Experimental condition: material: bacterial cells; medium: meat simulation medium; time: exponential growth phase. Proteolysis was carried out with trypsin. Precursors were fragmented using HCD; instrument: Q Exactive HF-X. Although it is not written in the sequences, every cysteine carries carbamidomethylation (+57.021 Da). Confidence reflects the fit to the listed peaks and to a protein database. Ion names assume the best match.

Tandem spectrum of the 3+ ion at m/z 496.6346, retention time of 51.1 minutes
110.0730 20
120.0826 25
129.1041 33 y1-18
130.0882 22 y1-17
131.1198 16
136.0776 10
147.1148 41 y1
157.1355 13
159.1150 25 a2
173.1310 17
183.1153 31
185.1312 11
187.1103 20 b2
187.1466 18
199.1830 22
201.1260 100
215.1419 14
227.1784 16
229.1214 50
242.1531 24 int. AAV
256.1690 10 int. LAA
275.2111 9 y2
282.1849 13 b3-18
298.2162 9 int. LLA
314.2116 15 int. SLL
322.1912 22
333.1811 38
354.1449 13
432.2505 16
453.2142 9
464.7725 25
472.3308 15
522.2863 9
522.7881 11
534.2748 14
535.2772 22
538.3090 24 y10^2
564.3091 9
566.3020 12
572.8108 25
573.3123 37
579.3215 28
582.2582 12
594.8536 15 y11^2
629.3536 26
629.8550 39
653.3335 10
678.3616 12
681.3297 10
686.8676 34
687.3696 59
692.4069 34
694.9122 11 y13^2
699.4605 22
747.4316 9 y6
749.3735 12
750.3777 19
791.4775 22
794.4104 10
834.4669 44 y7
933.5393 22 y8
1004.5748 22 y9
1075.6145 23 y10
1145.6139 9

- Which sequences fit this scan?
  VSLLAAVSEETIKK, very high
Apparently also in the isolation window: LDITDHVIFVGEK, 3+, precursor 495.94. Ions: b2 229.1214, y3 333.1811, y4 432.2505, y5 579.3215, y6 692.4069, y7 791.4775, b7 794.4104